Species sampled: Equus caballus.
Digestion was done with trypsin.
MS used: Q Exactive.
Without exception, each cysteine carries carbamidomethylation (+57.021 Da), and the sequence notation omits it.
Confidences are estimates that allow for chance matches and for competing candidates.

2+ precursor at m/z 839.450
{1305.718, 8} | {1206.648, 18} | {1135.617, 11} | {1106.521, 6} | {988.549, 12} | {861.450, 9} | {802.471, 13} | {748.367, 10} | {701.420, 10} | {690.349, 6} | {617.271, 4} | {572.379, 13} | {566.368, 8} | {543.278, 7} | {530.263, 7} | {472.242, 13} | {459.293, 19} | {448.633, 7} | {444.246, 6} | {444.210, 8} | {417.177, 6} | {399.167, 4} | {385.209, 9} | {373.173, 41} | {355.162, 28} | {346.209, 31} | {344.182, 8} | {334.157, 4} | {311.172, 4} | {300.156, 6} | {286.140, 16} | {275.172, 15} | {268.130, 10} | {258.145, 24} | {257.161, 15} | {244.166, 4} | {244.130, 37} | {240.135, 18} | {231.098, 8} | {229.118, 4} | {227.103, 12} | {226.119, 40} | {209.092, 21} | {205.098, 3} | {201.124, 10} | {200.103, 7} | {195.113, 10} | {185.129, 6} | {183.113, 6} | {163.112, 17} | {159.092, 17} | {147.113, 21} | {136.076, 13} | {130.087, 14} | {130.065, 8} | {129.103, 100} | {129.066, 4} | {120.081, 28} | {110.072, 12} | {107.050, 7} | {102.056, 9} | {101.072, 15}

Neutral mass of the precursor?
Neutral mass: 1676.885 Da; formula: (m/z − 1.00728) × 2.

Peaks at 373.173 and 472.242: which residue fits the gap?
The spacing of 99.069 matches valine (V), whose residue mass is 99.068.

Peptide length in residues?
Peptide length = 14 residues.

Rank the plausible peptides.
DKEVAFWTELLAQK 0.99

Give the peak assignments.
147.113 is y1 +K | 275.172 is y2 +Q | 346.209 is y3 +A | 459.293 is y4 +L | 572.379 is y5 +L | 701.420 is y6 +E | 802.471 is y7 +T | 988.549 is y8 +W | 1135.617 is y9 +F | 1206.648 is y10 +A | 1305.718 is y11 +V | 244.130 is b2 +DK | 373.173 is b3 +E | 472.242 is b4 +V | 543.278 is b5 +A | 690.349 is b6 +F | 1106.521 is b9 +WTE | 129.103 is y1-H2O | 130.087 is y1-NH3 | 257.161 is y2-H2O | 258.145 is y2-NH3 | 226.119 is b2-H2O | 227.103 is b2-NH3 | 355.162 is b3-H2O | 444.246 is a4 | 185.129 is LA internal | 200.103 is AQ internal | 201.124 is EV-CO internal | 229.118 is EV internal | 231.098 is TE internal | 300.156 is EVA internal | 334.157 is FW internal | 344.182 is TEL internal | 399.167 is WTE-H2O internal | 417.177 is WTE internal | 530.263 is WTEL internal | 101.072 is Imm-Q | 102.056 is Imm-E | 120.081 is Imm-F | 159.092 is Imm-W

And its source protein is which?
Carboxylic ester hydrolase (LOC100050685, A0A9L0SFT5), residues 527 to 540.

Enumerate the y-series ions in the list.
y1, y2, y3, y4, y5, y6, y7, y8, y9, y10 and y11.